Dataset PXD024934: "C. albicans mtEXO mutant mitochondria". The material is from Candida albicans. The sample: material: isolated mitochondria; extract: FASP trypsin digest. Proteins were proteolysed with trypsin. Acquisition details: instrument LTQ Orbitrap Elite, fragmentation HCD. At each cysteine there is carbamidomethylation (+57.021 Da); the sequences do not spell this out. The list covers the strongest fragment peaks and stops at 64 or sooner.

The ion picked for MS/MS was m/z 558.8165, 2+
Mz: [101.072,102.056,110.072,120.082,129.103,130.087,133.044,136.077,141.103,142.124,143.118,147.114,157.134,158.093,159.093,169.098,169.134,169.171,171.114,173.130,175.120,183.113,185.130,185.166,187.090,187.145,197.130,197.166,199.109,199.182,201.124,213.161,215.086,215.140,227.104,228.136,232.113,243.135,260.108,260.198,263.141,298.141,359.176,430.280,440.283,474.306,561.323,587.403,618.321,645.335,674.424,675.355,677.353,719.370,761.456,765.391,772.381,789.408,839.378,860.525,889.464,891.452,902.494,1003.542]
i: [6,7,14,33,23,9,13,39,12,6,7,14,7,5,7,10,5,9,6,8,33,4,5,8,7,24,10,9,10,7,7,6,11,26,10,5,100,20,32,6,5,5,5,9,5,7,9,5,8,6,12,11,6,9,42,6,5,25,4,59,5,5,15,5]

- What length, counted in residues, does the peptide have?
  The peptide has 10 residues.

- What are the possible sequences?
  LTINNMAALR [99%]

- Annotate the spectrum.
  175.120,y1
215.140,b2
789.408,y7
187.145,a2
902.494,y8
197.130,b2-H2O
561.323,y5
430.280,y4
158.093,y1-NH3
1003.542,y9
772.381,y7-NH3

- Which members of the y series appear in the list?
  y1, y4, y5, y7, y8 and y9.

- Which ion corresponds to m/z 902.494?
  What appears at m/z 902.494 is y8, namely the last 8 residues (INNMAALR), charge 1+.